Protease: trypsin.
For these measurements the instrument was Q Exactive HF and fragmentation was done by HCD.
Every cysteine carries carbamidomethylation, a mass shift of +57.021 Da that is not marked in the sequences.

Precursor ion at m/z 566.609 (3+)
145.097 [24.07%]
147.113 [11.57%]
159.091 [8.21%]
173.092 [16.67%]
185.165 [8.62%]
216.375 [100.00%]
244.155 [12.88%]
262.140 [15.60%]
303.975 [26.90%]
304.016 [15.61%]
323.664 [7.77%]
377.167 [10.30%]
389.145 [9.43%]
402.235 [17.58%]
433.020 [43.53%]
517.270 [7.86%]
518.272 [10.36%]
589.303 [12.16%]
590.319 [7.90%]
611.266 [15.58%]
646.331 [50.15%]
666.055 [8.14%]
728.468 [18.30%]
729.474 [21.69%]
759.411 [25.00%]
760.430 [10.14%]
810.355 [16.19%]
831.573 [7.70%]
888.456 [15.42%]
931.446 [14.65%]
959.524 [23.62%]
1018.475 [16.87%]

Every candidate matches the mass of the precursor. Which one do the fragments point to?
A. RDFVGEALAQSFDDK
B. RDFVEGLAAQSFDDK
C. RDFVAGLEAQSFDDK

Candidate C.

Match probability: 99%
Assigned peaks: 646.331 is b6 | 759.411 is b7 | 810.355 is y7 | 262.140 is y2 | 611.266 is y5 | 888.456 is b8 | 589.303 is b5 | 147.113 is y1 | 518.272 is b4 | 377.167 is y3 | 323.664 is b6++